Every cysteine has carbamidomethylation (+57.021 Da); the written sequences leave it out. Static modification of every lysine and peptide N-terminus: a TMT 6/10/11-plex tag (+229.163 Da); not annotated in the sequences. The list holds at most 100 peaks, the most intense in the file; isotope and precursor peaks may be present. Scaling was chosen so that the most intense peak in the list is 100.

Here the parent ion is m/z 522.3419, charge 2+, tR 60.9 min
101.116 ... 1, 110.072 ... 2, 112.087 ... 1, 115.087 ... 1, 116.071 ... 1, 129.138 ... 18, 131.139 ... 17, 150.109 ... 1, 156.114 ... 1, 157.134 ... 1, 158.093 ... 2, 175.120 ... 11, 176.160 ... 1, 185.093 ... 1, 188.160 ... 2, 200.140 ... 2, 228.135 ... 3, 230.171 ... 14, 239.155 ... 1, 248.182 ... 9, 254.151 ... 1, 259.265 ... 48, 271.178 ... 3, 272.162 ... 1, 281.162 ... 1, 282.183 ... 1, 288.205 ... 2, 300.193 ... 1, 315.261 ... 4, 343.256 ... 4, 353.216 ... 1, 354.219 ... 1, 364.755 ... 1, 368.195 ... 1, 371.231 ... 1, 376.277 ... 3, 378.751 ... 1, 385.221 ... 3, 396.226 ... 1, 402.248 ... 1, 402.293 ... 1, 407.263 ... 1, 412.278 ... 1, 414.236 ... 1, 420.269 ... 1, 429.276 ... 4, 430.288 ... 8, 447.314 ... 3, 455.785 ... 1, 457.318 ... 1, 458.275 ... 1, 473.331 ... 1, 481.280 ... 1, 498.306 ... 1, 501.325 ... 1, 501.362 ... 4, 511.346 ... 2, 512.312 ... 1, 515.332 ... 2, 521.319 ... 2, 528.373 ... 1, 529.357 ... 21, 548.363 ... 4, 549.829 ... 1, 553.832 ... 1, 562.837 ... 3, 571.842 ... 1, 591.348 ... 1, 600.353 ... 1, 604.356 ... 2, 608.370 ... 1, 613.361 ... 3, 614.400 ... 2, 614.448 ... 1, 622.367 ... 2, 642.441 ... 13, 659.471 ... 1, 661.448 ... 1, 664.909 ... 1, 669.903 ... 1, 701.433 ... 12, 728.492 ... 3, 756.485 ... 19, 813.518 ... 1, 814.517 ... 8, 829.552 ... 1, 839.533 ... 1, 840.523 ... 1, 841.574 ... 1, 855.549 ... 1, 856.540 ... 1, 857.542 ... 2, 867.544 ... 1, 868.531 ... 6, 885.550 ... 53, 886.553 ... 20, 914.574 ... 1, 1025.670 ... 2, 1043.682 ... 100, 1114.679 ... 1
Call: LSVINLR (99%)
Mods: only the fixed ones; Theoretical neutral mass: 1042.6702 Da; Error: -0.9 ppm; Intensity explained: 55%; Backbone bonds with an ion: 6 of 6; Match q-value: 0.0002; From protein: Uncharacterized protein YtbQ (ytbQ, P53560); Protein positions: 163-169; Organism: Bacillus subtilis; Observed mass: 1042.669 Da
Peak assignments: y1 = 175.12, y2 = 288.21, y3 = 402.25, y4 = 515.33, y5 = 614.40, y6 = 701.43, b1 = 343.26, b2 = 430.29, b3 = 529.36, b4 = 642.44, b5 = 756.49, y1-17 = 158.09, y2-17 = 271.18, y3-17 = 385.22, y4-17 = 498.31, b2-18 = 412.28, b3-18 = 511.35, a1 = 315.26, a2 = 402.29, a3 = 501.36, a4 = 614.45, a5 = 728.49, precursor = 1043.68, internal SVI-18 = 282.18, internal SVI = 300.19, internal SVIN = 414.24, Imm-R-17 = 112.09, tag ion = 230.17, reporter ion = 129.14, reporter ion = 131.14

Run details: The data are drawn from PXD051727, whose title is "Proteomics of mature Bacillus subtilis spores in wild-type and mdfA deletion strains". This one is from Bacillus subtilis PY79. Experimental condition: strain: PY79; material: mature spores; extract: high pH reversed-phase peptide fraction; fraction: 8. Digestion: trypsin. Instrument for these spectra: Orbitrap Fusion.